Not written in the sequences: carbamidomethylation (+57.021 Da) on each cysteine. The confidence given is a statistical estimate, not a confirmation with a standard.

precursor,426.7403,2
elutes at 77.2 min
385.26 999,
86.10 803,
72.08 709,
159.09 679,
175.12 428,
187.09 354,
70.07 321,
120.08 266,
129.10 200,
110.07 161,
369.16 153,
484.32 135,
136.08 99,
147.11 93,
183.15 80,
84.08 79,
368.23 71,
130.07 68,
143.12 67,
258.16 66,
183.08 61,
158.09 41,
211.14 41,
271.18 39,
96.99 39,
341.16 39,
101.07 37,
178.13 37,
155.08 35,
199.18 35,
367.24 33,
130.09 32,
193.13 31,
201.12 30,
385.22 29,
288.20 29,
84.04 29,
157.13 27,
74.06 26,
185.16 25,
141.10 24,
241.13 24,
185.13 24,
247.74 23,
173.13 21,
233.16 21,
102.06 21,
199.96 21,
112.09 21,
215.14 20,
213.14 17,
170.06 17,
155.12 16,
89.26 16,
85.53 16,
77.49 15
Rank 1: [Gln->pyro-Glu]-QAWVPLR, high
PTMs: cyclisation to pyroglutamate on the N-terminus; Calculated monoisotopic mass: 851.4654 Da; Intensity explained: 70%; Backbone bonds with an ion: 5 of 6; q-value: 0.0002; Source protein: Inactive tyrosine-protein kinase 7 (PTK7, Q13308); Location: 965-971; Organism: Homo sapiens
Peak identities: imm P = 70.07, imm V = 72.08, a1 = 84.04, imm L/I = 86.10, imm Q = 101.07, imm R-NH3 = 112.09, a2 = 155.08, y1-NH3 = 158.09, imm W = 159.09, y1 = 175.12, b2 = 183.08, PL-CO internal = 183.15, PL internal = 211.14, y2-NH3 = 271.18, y2 = 288.20, a3 = 341.16, y3-H2O = 367.24, y3-NH3 = 368.23, b3 = 369.16, y3 = 385.26, y4 = 484.32

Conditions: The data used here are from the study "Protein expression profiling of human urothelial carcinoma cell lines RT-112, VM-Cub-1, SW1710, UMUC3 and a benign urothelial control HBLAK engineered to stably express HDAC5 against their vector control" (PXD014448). The sample analysed here came from Homo sapiens. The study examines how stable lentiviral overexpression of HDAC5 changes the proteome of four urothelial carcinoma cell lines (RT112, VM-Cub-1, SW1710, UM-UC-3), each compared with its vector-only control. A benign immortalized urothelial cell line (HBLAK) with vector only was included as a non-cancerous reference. Cells lysed in urea/thiourea/CHAPS buffer, proteins stacked in acrylamide gel, in-gel trypsin digestion; label-free LC-MS on Ultimate 3000 RSLC with 2 h gradient and Q Exactive Plus, data-dependent top10; MaxQuant LFQ. Protease used: trypsin. For these spectra the fragmentation method was HCD.